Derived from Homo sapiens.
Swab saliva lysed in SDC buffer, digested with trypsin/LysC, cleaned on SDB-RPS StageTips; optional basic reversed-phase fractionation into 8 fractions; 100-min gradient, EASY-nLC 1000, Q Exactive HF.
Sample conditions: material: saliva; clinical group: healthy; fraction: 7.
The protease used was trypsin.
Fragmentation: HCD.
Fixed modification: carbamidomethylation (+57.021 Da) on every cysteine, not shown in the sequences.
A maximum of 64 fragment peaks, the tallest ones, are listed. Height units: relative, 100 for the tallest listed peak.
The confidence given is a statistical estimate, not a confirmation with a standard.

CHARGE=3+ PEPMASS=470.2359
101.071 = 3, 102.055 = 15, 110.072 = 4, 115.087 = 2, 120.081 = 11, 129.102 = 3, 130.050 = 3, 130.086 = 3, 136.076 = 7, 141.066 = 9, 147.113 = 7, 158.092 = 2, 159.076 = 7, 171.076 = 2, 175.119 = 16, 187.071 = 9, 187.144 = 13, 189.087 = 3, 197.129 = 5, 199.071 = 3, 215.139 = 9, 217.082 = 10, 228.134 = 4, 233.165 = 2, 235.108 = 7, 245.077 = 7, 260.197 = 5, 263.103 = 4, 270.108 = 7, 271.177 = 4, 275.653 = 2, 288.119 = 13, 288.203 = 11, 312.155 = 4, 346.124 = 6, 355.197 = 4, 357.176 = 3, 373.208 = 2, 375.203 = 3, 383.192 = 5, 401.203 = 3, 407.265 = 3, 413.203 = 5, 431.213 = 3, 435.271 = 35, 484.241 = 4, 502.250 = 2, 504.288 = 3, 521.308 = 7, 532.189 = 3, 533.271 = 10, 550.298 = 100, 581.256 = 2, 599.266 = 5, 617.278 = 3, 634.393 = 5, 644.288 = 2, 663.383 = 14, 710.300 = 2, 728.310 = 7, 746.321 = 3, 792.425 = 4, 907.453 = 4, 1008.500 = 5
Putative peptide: ADTLTDEIN[+0.9840]FLR [near certain, 99%]
Chemical formula: C61H97N15O23
Precursor mass error: -1.6 ppm
Stretches of unproven order: A1-D2
Assignments:
175.119 → y1
288.203 → y2
435.271 → y3
550.298 → y4
275.653 → y4²⁺
663.383 → y5
792.425 → y6
907.453 → y7
1008.500 → y8
187.071 → b2
288.119 → b3
401.203 → b4
502.250 → b5
617.278 → b6
746.321 → b7
158.092 → y1-NH3
271.177 → y2-NH3
533.271 → y4-NH3
270.108 → b3-H2O
383.192 → b4-H2O
484.241 → b5-H2O
599.266 → b6-H2O
728.310 → b7-H2O
159.076 → a2
373.208 → a4
187.144 → int TL-CO
189.087 → int DT-CO
197.129 → int TL-H2O
199.071 → int DT-H2O
215.139 → int TL
217.082 → int DT
235.108 → int N[+0.9840]F-CO
245.077 → int DE
263.103 → int N[+0.9840]F
346.124 → int TDE
431.213 → int DTLT
102.055 → immonium E
120.081 → immonium F